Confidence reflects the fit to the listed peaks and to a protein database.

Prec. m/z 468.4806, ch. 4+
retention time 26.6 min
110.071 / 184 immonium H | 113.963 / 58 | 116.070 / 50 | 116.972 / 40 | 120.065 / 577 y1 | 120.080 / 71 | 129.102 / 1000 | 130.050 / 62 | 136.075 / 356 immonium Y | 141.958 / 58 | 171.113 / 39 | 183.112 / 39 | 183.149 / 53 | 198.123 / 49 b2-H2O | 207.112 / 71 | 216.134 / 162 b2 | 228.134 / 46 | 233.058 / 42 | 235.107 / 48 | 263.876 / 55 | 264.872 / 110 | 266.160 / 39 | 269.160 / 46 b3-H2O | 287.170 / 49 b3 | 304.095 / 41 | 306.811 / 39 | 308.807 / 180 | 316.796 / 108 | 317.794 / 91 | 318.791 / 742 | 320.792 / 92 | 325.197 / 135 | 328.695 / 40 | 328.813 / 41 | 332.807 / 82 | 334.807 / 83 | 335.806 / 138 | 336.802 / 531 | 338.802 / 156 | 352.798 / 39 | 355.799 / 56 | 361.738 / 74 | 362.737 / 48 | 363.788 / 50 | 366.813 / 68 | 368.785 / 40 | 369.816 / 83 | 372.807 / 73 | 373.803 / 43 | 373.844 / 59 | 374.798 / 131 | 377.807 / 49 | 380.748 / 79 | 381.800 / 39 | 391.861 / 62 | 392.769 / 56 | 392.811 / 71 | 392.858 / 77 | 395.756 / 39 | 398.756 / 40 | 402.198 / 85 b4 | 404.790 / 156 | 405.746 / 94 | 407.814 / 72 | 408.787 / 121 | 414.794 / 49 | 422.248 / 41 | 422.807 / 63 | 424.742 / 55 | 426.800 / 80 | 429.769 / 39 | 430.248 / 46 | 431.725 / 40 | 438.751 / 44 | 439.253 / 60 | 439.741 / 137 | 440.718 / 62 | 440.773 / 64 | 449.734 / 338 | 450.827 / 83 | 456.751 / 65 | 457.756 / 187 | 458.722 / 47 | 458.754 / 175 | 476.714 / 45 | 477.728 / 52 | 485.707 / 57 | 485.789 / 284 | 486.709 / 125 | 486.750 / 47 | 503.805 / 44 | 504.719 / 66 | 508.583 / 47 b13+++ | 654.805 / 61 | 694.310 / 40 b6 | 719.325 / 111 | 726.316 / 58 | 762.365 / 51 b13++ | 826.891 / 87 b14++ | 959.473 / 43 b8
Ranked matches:
1) SKADYEKHKVYACEVT: almost certain, 99%
PTMs: none | Precursor error: +0.1 ppm | Intensity explained: 17% | Backbone bonds with an ion: 8 of 15 | Precursor neutral mass: 1869.893 Da

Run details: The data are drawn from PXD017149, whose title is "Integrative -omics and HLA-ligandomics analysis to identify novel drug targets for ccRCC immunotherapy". The sample under study is from Homo sapiens. Recorded for this sample: material: tumor tissue; clinical group: clear cell renal cell carcinoma; extract: HLA class II peptides (Tü39 and L243 immunoprecipitation). The peptides were analyzed without enzymatic digestion. Data were collected with HCD fragmentation on LTQ Orbitrap.